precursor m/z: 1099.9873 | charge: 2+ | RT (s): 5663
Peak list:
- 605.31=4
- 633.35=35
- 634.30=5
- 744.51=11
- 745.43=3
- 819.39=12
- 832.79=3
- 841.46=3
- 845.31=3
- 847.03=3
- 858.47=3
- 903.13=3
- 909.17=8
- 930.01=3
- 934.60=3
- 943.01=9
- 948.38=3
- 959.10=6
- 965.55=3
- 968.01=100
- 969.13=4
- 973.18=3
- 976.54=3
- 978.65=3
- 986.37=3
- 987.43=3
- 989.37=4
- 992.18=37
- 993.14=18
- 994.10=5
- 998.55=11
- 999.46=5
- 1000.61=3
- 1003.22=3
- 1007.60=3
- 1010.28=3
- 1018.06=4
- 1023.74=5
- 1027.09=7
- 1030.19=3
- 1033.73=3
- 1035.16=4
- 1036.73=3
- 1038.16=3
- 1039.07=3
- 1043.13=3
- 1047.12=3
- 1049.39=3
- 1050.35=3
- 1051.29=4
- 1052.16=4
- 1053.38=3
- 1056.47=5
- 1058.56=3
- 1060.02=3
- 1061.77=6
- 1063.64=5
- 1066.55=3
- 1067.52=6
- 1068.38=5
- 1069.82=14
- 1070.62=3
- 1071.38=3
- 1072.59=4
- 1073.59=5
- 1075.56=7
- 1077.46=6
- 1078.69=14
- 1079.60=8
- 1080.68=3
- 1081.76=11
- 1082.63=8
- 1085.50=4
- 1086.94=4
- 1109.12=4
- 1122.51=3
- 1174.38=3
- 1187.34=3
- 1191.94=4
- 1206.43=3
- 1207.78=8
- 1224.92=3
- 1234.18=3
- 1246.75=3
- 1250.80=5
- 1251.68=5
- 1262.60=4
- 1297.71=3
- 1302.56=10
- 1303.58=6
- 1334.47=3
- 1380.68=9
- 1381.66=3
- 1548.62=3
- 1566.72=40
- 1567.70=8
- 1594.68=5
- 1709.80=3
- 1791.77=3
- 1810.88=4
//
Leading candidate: TYPKDPYQEEEWPQGFGQ
Confidence: 0.99
Modified residues: none
Elemental formula: C101H135N23O33
Intensity explained: 40%
Protein: Lysosomal acid phosphatase (ACP2, P11117)
Location: 50-67
Organism: Homo sapiens
Cleavage: one end was not made by the enzyme
Residues whose order the peaks leave open: T1-Y2, P3-K4, P6-Q8, P13-Q14, G15-F16, G17-Q18
Fragment assignments:
m/z 633.35: y6
m/z 819.39: y7
m/z 948.38: y8
m/z 1077.46: y9
m/z 1206.43: y10
m/z 1594.68: y13
m/z 1709.80: y14
m/z 968.01: y16^2
m/z 605.31: b5
m/z 1122.51: b9
m/z 1251.68: b10
m/z 1380.68: b11
m/z 1566.72: b12
m/z 1791.77: b14
m/z 998.55: b16^2
m/z 976.54: b8-17
m/z 1548.62: b12-18
m/z 965.55: a8
m/z 634.30: y6 isotope
m/z 1381.66: b11 isotope
m/z 1567.70: b12 isotope

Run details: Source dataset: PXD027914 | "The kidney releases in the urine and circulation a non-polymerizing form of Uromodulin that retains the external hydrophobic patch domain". Sample organism: Homo sapiens. Recorded for this sample: method: Orbitrap Fusion Lumos, trypsin digest, CID. Enzyme used for proteolysis: trypsin. Peptide fragmentation: CID. Fragment tolerance: 0.5 m/z.